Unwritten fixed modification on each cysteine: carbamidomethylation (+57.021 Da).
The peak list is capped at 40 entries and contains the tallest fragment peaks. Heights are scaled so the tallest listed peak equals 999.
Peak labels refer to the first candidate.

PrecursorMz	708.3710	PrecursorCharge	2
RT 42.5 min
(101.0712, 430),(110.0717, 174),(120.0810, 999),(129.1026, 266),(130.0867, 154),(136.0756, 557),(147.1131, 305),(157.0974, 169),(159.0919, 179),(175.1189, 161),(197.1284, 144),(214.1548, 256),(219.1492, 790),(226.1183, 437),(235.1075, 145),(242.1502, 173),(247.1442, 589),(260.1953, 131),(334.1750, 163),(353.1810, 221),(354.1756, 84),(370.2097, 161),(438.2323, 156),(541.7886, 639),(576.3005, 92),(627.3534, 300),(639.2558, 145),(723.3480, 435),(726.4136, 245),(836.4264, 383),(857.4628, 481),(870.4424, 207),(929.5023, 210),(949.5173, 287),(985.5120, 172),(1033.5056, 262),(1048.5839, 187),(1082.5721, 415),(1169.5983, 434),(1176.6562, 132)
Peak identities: y1 147.1131, y2 260.1953, y5 627.3534, y6 726.4136, y7 857.4628, y8 985.5120, y9 1082.5721, y9++ 541.7886, y10 1169.5983, b2 247.1442, b3 334.1750, y1-H2O 129.1026, y1-NH3 130.0867, y10-H2O++ 576.3005, a2 219.1492, int. VG 157.0974, int. PQ 226.1183, int. FS 235.1075, imm. Q 101.0712, imm. F 120.0810, imm. Y 136.0756
Interpretation: VFSPQMVGFYIK
Estimated probability: 99%
Alternative assignments: none found
Backbone bonds with an ion: 8 of 11 | Species: Homo sapiens | Measured neutral mass: 1414.727 Da

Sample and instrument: The specimen is from Homo sapiens. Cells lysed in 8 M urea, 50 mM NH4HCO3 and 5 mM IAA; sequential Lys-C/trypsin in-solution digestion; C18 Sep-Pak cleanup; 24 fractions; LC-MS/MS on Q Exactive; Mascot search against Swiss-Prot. Conditions of this sample: run type: fraction series; strain: Hep3B; material: cells; health: hepatocellular carcinoma; method: Q Exactive, data-dependent LC-MS/MS; fraction: fraction 20. Fragmentation = HCD.